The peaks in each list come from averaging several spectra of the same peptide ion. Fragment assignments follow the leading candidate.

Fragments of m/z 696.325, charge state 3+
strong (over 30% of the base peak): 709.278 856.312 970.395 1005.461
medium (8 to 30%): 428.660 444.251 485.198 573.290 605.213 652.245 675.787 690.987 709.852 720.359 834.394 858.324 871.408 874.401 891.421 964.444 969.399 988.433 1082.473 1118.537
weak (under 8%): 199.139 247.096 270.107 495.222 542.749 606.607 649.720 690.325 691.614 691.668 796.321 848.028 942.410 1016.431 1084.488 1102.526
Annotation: y4 = 444.251; y5 = 573.290; y6 = 720.359; y7 = 834.394; y8 = 891.421; y9 = 1005.461; y10 = 1118.537; b6 = 652.245; b7 = 709.278; b8 = 856.312; b8^2+ = 428.660; b9 = 969.399; b9^2+ = 485.198; b10 = 1082.473; y8-17 = 874.401; y9-17 = 988.433; b13-17^2+ = 675.787; p-18^3+ = 690.325; b9 iso1 = 970.395
Candidate: HAQDAEGM[Oxidation]LINGNFETAPR [secure, 99%]
PTMs: oxidation on M8
Monoisotopic mass: 2085.9538 Da
Backbone bonds with an ion: 10 of 18

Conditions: Sample: Zea mays. MS2 fragmentation method: CID.